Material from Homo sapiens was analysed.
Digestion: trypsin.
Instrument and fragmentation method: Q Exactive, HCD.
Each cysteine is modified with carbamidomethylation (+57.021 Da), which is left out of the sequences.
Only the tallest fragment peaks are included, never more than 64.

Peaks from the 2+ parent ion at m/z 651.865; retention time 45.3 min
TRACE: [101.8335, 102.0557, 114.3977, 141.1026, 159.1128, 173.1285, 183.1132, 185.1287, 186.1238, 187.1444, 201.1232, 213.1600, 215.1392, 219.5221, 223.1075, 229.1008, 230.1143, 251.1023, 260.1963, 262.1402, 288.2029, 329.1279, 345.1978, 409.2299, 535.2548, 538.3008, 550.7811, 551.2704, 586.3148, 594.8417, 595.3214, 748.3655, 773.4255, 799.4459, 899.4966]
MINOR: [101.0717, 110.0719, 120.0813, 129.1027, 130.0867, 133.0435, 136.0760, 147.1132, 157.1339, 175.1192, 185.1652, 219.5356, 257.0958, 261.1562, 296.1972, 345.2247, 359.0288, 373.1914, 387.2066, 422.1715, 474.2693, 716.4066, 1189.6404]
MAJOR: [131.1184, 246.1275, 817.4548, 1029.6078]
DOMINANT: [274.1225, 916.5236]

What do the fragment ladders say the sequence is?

Neutral precursor mass: 1301.715 Da, from m/z 651.865 at charge 2+.

y series, read from the C-terminus, starting from water plus a proton (19.018):
y1 175.1192: +156.1014 = R
y2 288.2029: +113.0837 = L/I
y3 345.2247: +57.0218 = G
y4 474.2693: +129.0446 = E
y ion 716.4066: +242.1373 = possibly E + L/I, or K + N
y ion 817.4548: +101.0482 = T
y ion 916.5236: +99.0688 = V
y ion 1029.6078: +113.0842 = L/I
y ion 1189.6404: +160.0326 = C(+57.02)
What remains between the final y ion and the whole peptide (MH+)? 113.08 = L/I

Beginning at a proton (1.007), read the b ions from the N-terminus:
b2 274.1225: +273.1152 = possibly C(+57.02) + L/I, or S + W
b3 387.2066: +113.0841 = L/I

Reading, N- to C-terminus: LCLVT[gap 242.1373]EGLR (unresolved stretches are given as masses). Mass does not tell L from I, so L stands for either.

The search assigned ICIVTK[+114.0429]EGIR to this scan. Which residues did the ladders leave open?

242.1373 = K[+114.0429] (calculated 242.138)
Whole peptide: calculated 1301.713 Da, measured 1301.715.

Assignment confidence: 99%
Peak annotations: {"y1": 175.1192, "y2": 288.2029, "y3": 345.2247, "y4": 474.2693, "y5": 716.4066, "y6": 817.4548, "y6++": 409.2299, "y7": 916.5236, "y8": 1029.6078, "y9": 1189.6404, "y9++": 595.3214, "b2": 274.1225, "b3": 387.2066, "y6-H2O": 799.4459, "y7-NH3": 899.4966, "y9-H2O++": 586.3148, "a2": 246.1275, "internal VT-CO": 173.1285, "internal VT-H2O": 183.1132, "internal IV-CO": 185.1652, "internal VT": 201.1232, "internal IV": 213.1600, "internal CIV": 373.1914, "Imm-E": 102.0557, "Imm-C(cam)": 133.0435}